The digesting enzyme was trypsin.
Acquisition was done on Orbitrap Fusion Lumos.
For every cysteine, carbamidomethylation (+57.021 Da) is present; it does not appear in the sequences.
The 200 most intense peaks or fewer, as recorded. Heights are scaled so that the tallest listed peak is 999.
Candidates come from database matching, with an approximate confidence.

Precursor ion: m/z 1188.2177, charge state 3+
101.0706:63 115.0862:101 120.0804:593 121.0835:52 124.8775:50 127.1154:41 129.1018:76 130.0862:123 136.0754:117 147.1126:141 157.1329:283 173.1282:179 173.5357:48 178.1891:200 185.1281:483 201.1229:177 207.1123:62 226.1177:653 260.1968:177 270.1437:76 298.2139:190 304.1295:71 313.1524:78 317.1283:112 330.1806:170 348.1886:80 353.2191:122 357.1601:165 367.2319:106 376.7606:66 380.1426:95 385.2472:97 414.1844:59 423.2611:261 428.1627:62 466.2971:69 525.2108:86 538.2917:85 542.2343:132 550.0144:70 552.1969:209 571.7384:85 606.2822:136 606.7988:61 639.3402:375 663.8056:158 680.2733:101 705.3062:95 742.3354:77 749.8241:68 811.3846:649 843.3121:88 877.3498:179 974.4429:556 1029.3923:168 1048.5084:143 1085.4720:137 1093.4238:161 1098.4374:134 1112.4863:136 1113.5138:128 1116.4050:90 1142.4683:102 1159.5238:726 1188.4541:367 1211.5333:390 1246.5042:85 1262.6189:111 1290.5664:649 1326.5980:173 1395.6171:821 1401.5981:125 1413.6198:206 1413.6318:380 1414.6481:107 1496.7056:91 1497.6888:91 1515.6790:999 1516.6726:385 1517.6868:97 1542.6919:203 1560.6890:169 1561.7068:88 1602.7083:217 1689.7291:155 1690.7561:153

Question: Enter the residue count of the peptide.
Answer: The peptide has 32 residues.

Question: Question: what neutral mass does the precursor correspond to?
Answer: Neutral mass = 3 × (m/z − 1.00728) = 3561.631 Da.

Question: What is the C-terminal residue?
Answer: Lysine (K).

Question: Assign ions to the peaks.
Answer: 147.1126 [y1 +K]; 260.1968 [y2 +L]; 423.2611 [y3 +Y]; 538.2917 [y4 +D]; 639.3402 [y5 +T]; 811.3846 [y7 +GD]; 974.4429 [y8 +Y]; 1159.5238 [y10 +GQ]; 1290.5664 [y11 +M]; 1515.6790 [y13 +PQ]; 1602.7083 [y14 +S]; 1689.7291 [y15 +S]; 185.1281 [b2 +AL]; 298.2139 [b3 +L]; 385.2472 [b4 +S]; 1112.4863 [b10]; 606.2822 [b11²⁺ +V]; 1326.5980 [b12 +D]; 663.8056 [b12²⁺]; 1413.6318 [b13 +S]; 1560.6890 [b14 +F]; 129.1018 [y1-H2O]; 130.0862 [y1-NH3]; 1085.4720 [y9-NH3]; 1401.5981 [y12-NH3]; 1497.6888 [y13-H2O]; 749.8241 [y13-NH3²⁺]; 367.2319 [b4-H2O]; 466.2971 [b5-H2O]; 1048.5084 [b10-CH4SO]; 1395.6171 [b13-H2O]; 1496.7056 [b14-CH4SO]; 1542.6919 [b14-H2O]; 157.1329 [a2]; 173.1282 [int LS-CO]; 201.1229 [int LS]; 226.1177 [int PQ]; 313.1524 [int SPQ]; 317.1283 [int QMG]; 330.1806 [int SFI-H2O]; 348.1886 [int SFI]; 357.1601 [int PQM]; 380.1426 [int TDY]; 705.3062 [int PQMGQY]; 101.0706 [imm. Q]; 120.0804 [imm. F]; 136.0754 [imm. Y]; 121.0835 [imm. F 13C]; 1516.6726 [y13 13C]; 1517.6868 [y13 13C2]

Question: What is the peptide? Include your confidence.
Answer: ALLSVM[+15.9949]DDHNVDSFISLSSPQMGQYGDTDYLK
Posterior probability: 98%